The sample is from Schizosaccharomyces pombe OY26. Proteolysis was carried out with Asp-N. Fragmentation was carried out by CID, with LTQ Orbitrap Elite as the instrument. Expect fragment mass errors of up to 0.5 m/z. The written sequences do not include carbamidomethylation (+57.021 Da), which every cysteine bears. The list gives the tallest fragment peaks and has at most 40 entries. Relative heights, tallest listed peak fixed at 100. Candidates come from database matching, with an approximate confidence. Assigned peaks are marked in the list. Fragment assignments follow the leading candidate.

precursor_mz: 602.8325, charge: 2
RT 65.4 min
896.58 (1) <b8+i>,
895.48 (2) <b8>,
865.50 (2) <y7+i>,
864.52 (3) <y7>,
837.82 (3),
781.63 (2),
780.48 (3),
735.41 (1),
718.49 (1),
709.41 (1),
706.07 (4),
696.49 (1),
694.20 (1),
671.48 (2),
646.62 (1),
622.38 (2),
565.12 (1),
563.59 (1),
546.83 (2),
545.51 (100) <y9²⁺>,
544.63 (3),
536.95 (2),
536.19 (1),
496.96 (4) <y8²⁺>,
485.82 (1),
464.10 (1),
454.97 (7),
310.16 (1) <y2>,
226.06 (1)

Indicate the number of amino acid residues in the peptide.
Its length is 10 residues.

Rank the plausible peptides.
DPKELLQAKY [99%]

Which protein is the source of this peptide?
Eukaryotic translation initiation factor 3 subunit E (int6, O94513), residues 44 to 53.